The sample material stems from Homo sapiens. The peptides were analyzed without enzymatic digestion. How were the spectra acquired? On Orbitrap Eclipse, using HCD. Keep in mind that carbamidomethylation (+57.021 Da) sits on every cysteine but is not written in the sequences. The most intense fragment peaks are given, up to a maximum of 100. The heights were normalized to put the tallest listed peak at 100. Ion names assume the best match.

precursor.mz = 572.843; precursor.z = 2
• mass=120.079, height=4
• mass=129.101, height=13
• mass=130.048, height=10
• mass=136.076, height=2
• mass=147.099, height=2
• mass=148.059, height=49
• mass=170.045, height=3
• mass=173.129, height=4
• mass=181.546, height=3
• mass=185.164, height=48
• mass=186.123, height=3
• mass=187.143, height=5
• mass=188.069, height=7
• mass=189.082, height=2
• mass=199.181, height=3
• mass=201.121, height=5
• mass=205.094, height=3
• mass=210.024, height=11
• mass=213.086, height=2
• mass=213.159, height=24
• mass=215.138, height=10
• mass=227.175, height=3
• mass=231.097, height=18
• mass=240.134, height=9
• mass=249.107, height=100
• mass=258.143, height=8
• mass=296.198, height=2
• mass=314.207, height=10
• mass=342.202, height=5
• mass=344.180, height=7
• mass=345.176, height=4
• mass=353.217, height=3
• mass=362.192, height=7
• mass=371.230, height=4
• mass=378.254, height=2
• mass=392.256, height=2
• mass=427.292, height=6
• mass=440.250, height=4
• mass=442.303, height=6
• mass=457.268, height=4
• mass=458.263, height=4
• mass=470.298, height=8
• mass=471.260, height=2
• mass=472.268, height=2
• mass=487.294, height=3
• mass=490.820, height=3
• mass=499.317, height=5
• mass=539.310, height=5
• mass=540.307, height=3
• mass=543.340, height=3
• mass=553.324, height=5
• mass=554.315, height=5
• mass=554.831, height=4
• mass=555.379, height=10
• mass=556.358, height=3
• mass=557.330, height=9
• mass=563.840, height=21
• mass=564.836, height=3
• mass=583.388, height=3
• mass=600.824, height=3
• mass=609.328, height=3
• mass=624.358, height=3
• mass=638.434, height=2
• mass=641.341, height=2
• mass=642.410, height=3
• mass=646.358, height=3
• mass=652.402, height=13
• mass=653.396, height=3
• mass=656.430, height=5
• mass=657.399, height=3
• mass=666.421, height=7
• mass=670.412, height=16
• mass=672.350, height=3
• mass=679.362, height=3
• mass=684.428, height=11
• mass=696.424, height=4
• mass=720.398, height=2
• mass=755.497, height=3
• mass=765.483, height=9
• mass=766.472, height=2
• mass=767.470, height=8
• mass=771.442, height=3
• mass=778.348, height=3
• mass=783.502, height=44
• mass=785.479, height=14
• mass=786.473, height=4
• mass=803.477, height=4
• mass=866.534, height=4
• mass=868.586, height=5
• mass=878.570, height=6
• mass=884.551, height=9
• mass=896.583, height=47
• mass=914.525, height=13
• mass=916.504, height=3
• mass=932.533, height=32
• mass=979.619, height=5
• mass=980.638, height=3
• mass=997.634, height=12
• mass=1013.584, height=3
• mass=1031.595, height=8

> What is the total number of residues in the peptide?
Peptide length = 10 residues.

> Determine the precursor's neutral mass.
The calculation (m/z − 1.00728) × 2 returns 1143.671 Da.

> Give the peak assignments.
148.059 is y1, 249.107 is y2, 362.192 is y3, 803.477 is y7, 932.533 is y8, 1031.595 is y9, 213.159 is b2, 342.202 is b3, 470.298 is b4, 557.330 is b5, 670.412 is b6, 783.502 is b7, 392.256 is b7 2+, 896.583 is b8, 997.634 is b9, 499.317 is b9 2+, 130.048 is y1-H2O, 231.097 is y2-H2O, 344.180 is y3-H2O, 457.268 is y4-H2O, 785.479 is y7-H2O, 786.473 is y7-NH3, 914.525 is y8-H2O, 458.263 is y8-NH3 2+, 1013.584 is y9-H2O, 539.310 is b5-H2O, 540.307 is b5-NH3, 652.402 is b6-H2O, 653.396 is b6-NH3, 765.483 is b7-H2O, 766.472 is b7-NH3, 878.570 is b8-H2O, 979.619 is b9-H2O, 185.164 is a2, 314.207 is a3, 442.303 is a4, 755.497 is a7, 868.586 is a8, 563.840 is prec-H2O 2+, 173.129 is SI-CO internal, 187.143 is LT-CO internal, 199.181 is IL-CO internal, 201.121 is SI internal, 215.138 is LT internal, 227.175 is IL internal, 240.134 is EK-H2O internal, 258.143 is EK internal, 345.176 is EKS internal, 427.292 is SILL internal

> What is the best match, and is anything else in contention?
IVEKSILLTE (high)

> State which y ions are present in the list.
y1, y2, y3, y7, y8 and y9.

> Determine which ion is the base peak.
It is y2 at m/z 249.107: the last 2 residues (TE), charge 1+.

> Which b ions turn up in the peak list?
b2, b3, b4, b5, b6, b7, b8 and b9.